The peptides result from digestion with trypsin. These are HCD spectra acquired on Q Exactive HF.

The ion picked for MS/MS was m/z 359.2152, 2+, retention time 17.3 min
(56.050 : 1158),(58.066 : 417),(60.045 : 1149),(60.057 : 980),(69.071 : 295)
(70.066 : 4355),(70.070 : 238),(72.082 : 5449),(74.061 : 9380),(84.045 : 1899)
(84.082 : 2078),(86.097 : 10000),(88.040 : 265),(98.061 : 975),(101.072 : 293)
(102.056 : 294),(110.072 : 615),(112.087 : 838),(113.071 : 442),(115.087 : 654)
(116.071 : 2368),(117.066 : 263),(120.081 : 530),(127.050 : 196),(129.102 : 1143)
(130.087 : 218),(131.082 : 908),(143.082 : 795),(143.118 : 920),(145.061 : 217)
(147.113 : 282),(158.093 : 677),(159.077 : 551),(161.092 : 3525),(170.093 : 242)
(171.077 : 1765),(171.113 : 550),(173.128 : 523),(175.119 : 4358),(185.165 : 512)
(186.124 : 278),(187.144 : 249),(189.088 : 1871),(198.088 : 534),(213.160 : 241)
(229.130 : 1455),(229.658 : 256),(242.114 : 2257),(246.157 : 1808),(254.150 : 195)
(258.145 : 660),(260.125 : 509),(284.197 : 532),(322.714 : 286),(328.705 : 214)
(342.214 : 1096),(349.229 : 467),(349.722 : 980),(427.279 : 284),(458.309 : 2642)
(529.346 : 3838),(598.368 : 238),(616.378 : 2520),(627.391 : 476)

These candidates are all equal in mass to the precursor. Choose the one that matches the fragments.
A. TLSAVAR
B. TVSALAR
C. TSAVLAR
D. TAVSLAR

C, peptide TSAVLAR. Matched b and y ions stand at 3 for A, 3 for B, 8 for C and 3 for D.

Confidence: fairly high, 95%
Annotation: 86.097 immonium L/I | 74.061 a1 | 72.082 immonium V | 175.119 y1 | 529.346 y5 | 161.092 a2 | 458.309 y4 | 616.378 y6 | 242.114 b3-H2O | 189.088 b2 | 246.157 y2 | 171.077 b2-H2O | 229.130 y2-NH3 | 60.045 immonium S | 342.214 y3-NH3 | 143.118 int(AV-CO) | 131.082 int(SA-CO) | 112.087 immonium R-NH3 | 158.093 y1-NH3 | 258.145 int(SAV) | 159.077 int(SA) | 171.113 int(AV) | 284.197 int(AVL) | 185.165 int(VL-CO) | 260.125 b3 | 229.658 y4++ | 213.160 int(VL) | 598.368 y6-H2O